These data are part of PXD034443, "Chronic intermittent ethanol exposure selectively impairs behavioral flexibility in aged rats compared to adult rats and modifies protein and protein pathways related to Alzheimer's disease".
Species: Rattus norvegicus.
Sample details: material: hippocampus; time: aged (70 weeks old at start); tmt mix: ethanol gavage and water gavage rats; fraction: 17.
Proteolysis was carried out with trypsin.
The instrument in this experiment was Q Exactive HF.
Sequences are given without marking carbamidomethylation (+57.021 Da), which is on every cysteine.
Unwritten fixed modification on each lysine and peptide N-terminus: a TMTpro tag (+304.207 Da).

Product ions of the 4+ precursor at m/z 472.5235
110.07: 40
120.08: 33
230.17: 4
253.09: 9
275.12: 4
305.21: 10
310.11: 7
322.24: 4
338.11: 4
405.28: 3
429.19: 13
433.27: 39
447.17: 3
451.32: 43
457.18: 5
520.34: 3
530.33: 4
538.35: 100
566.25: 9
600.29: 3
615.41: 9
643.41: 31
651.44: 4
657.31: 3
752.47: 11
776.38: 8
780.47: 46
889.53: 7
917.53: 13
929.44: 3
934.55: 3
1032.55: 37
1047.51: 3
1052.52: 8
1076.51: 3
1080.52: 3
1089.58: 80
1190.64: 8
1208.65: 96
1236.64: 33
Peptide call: QPIHHN(+0.98)GFISK (98%)
Modifications: deamidation on N6
Chemical formula: C74[13C]14H137N19[15N]4O22
Calculated mass: 1886.0660 Da
Backbone bonds with an ion: 10 of 10
Protein: Dmx-like 2 (Dmxl2, F1M3W5)
Protein positions: 1090-1100
Protein's organism: Rattus norvegicus
Assigned peaks: 110.07 imm H; 120.08 imm F; 253.09 int. HN(+0.98); 275.12 int. HH; 305.21 tag ion; 310.11 int. HN(+0.98)G; 405.28 a1; 433.27 b1; 447.17 int. HHN(+0.98)G; 451.32 y1; 457.18 int. HN(+0.98)GF; 520.34 y2-H2O; 530.33 b2; 538.35 y2; 600.29 int. PIHHN(+0.98); 615.41 a3; 643.41 b3; 651.44 y3; 657.31 int. PIHHN(+0.98)G; 752.47 a4; 780.47 b4; 889.53 a5; 917.53 b5; 1032.55 b6; 1089.58 b7; 1208.65 a8; 1236.64 b8